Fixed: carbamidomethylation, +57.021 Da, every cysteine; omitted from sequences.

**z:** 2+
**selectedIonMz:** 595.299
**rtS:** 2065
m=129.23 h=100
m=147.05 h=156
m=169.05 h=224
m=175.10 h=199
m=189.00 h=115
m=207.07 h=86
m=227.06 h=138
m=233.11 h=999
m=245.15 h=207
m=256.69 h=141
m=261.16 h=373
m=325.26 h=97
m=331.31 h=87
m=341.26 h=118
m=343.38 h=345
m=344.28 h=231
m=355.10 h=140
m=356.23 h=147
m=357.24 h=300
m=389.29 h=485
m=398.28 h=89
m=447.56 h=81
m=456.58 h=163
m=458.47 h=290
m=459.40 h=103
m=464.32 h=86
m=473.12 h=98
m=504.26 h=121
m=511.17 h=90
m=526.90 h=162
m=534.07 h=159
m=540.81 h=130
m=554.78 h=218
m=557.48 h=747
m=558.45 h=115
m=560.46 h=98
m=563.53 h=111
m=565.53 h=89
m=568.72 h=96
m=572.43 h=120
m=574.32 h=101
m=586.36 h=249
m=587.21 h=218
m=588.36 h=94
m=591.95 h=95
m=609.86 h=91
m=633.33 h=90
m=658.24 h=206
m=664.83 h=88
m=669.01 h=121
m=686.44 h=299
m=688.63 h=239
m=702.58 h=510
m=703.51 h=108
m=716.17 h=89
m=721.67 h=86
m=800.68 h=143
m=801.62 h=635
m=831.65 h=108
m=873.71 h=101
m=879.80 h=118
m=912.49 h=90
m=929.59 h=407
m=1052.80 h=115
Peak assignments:
- a2, 233.11
- y5, 557.48
- y7, 801.62
- b3 or y3, 389.29
- y8, 929.59
- b2, 261.16
- y6, 686.44
- p-H2O++, 586.36
- y1, 175.10
- b4, 504.26
- y5 iso1, 558.45
- y8-NH3, 912.49
- b5, 633.33
Likeliest peptide: M(ox)LQDEPATLR (secure)
Modifications: oxidation on M1 | Formula: C49H84N14O18S | Calculated monoisotopic mass: 1188.5809 Da | Matched intensity: 39% | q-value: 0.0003 | Taxon: Methylorubrum extorquens | Precursor neutral mass: 1188.583 Da

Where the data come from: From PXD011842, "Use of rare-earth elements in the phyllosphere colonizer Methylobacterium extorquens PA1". Sample source (organism): Methylorubrum extorquens PA1. Sample details: strain: PA1; material: bacterial cells. The sample was digested using trypsin. Spectra from Orbitrap Fusion, fragmentation method HCD. MS2 resolution: low (0.5 m/z tolerance).